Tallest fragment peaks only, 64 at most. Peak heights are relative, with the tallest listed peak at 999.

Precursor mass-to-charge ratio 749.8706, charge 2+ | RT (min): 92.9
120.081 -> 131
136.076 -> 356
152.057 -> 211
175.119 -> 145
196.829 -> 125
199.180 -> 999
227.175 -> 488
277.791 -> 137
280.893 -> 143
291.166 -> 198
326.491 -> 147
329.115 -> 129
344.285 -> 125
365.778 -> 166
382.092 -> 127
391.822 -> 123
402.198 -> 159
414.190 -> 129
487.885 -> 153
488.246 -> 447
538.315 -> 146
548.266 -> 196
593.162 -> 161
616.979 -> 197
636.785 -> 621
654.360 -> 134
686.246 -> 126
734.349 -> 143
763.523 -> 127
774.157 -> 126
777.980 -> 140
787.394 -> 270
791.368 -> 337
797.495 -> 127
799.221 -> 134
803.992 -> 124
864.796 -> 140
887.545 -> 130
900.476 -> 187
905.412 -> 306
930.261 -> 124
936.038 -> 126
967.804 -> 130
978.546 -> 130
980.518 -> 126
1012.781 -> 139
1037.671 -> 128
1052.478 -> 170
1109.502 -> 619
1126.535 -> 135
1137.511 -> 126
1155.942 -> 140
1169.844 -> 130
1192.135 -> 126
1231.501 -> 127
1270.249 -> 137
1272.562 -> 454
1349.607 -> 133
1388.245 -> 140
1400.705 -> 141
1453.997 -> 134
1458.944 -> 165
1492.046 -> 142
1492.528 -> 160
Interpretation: LLYGFNGWQESGK (almost certain)
Modifications: none
Elemental formula: C70H99N17O20
Calculated mass: 1497.7252 Da
Intensity explained: 41%
Cleavages seen: 8 of 12
Residues whose order the peaks leave open: Q9-E10, S11-K13
Peak assignments: 120.081 F immonium | 136.076 Y immonium | 199.180 a2 | 227.175 b2 | 291.166 y3 | 402.198 y4-H2O | 548.266 y5 | 636.785 y11²⁺ | 734.349 y6 | 791.368 y7 | 905.412 y8 | 1052.478 y9 | 1109.502 y10 | 1272.562 y11

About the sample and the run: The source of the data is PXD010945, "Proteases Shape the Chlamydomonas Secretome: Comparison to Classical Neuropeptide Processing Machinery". The sample analysed here came from Chlamydomonas reinhardtii. Sample conditions: material: soluble secretome of mating gametes; extract: SDS-PAGE gel slice, tryptic digest. Digestion of the proteins employed trypsin. Run on Orbitrap Fusion.